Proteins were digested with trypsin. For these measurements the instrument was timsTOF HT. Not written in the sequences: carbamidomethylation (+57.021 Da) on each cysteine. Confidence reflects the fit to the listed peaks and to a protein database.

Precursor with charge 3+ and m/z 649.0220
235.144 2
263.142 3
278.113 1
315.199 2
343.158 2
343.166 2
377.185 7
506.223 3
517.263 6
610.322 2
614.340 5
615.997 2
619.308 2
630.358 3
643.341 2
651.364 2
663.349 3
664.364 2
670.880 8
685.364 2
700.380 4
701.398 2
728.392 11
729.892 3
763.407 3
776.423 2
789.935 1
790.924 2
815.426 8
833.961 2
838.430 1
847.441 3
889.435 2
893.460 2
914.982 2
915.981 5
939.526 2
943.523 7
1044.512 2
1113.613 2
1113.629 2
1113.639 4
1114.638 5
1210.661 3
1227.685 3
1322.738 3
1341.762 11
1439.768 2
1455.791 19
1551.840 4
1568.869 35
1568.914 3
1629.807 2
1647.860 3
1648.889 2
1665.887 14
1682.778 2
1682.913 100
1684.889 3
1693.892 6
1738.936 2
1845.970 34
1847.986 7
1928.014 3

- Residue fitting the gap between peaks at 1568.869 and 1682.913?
  Gap of 114.044 observed, consistent with residue mass 114.043 for asparagine (N).

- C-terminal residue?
  That is lysine (K).

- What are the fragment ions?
  235.14 a2, 263.14 b2, 278.11 internal YN, 315.20 y3, 377.19 b3, 506.22 internal YNLD, 517.26 y5, 614.34 y12^2, 616.00 y17^3, 643.34 prec-NH3^3, 670.88 y13^2, 700.38 b6-H2O, 728.39 y14^2, 776.42 y15-NH3^2, 815.43 y8, 889.44 b8, 914.98 y17-NH3^2, 943.52 y9, 1113.61 b10-NH3, 1113.63 y11, 1210.66 y12-NH3, 1227.69 y12, 1322.74 y13-H2O, 1455.79 y14, 1551.84 y15-NH3, 1568.87 y15, 1665.89 y16-NH3, 1682.91 y16, 1845.97 y17

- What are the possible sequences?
  VYNLDINGLKNALSN[+0.9840]APK 95%